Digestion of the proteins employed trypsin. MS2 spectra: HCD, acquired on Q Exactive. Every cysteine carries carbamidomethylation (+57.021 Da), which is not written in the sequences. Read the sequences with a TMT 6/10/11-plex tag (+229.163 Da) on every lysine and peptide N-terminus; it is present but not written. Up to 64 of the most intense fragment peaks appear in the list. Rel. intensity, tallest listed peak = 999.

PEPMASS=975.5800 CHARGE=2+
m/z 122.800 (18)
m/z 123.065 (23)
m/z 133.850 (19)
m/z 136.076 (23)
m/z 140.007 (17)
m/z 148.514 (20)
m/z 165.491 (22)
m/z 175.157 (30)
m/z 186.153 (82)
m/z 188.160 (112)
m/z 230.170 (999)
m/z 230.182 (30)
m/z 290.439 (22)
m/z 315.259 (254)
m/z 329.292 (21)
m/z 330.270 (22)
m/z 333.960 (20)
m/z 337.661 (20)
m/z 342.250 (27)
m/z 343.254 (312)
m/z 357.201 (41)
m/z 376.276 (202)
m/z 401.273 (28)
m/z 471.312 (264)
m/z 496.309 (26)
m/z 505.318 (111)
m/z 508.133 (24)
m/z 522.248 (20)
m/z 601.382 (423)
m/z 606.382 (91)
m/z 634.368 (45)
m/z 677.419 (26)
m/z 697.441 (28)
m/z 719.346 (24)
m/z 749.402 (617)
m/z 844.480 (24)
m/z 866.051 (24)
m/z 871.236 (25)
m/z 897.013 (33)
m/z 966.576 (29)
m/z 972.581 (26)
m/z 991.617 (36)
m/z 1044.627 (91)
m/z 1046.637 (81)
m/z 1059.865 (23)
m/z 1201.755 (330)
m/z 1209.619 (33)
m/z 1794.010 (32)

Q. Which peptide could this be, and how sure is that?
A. IQYDPIKEEK
Probability correct: 99%

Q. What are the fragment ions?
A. immonium Y 136.076, tag ion 230.170, a1+ 315.259, b1+ 343.254, y1+ 376.276, b2+ 471.312, y2+ 505.318, y6++ 601.382, a3+ 606.382, internal PIKE 697.441, b4+ 749.402, parent-H2O++ 966.576, y4+ 991.617, y6+ 1201.755

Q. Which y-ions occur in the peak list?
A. y1, y2, y4 and y6.

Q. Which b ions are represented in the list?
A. b1, b2 and b4.